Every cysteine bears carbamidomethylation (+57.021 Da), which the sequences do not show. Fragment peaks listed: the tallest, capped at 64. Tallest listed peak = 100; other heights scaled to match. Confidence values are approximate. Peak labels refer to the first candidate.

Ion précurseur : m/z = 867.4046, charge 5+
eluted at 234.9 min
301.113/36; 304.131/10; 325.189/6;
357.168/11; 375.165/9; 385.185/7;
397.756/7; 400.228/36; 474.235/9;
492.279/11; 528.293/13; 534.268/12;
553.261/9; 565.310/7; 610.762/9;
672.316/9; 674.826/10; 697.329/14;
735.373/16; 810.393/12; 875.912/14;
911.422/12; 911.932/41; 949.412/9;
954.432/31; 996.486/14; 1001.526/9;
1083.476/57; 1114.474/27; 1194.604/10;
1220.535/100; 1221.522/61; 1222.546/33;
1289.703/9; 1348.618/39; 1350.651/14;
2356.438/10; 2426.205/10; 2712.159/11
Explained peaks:
y4 534.268
y5 +Y 697.329
y7 +QE 954.432
y8 +E 1083.476
y9 +H 1220.535
y9 2+ 610.762
y10 +K 1348.618
y10 2+ 674.826
y13 2+ +TAV 810.393
y14 2+ +M 875.912
y15 2+ +A 911.422
y17 2+ +AV 996.486
b3 +GQD 301.113
b19 2+ 1114.474
int. AMT 304.131
int. AMTA 375.165
y15 2+ isotope 911.932
Call: GQDMETEAHQNKLEEMINELAVAMTAVKHEQEYMEVR via the M+1 peak
Confidence in the match: 90%
Chemical formula: C181H291N51O64S4
Matched intensity: 58%
Protein match: Transmembrane emp24 domain-containing protein 2 (TMED2, Q15363)
Position in protein: 118-154

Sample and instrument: The origin of the sample is Homo sapiens. Conditions of this sample: material: colon mucosa biopsy; clinical group: rheumatoid arthritis, gastrointestinal healthy; method: label-free LC-MS/MS, Q Exactive Plus, positive DDA. Proteins were cut into peptides with trypsin. The fragmentation method was HCD.